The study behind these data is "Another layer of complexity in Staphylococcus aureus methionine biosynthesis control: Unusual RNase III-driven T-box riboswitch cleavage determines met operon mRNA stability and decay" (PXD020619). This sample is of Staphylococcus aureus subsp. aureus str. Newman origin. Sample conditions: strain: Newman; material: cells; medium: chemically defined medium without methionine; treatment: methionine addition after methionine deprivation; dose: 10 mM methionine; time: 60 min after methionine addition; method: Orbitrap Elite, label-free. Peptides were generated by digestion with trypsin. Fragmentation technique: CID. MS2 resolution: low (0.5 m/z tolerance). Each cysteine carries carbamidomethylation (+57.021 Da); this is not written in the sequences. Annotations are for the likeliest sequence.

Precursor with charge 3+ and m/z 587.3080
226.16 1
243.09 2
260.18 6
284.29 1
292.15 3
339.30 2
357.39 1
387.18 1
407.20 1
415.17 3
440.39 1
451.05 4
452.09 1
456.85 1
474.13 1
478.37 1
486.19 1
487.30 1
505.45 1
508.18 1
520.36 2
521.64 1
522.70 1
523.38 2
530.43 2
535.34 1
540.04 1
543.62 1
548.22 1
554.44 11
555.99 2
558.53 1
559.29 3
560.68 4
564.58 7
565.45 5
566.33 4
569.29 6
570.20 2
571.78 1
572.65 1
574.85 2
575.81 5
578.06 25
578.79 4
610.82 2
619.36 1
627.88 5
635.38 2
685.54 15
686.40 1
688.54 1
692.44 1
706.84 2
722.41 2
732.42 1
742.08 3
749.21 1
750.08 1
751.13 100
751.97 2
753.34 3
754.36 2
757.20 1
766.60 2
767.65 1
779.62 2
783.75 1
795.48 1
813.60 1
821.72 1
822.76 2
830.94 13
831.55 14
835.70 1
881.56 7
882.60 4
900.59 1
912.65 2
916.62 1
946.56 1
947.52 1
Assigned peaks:
b2 260.18
y14+++ 554.44
y5-NH3 569.29
y5-NH3 M+1 570.20
y6 or y12++ 685.54
y13++ 751.13
y14++ 830.94
First choice: VCMDQTIVKVPDQVK
P(correct): 90%
Molecular formula: C75H130N20O24S2
Error: +0.8 ppm
Intensity explained: 45%
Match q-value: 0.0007
Protein: Alanine racemase (alr, A6QIR5)
Residues: 310-324
Organism: Staphylococcus aureus
Neutral mass: 1758.902 Da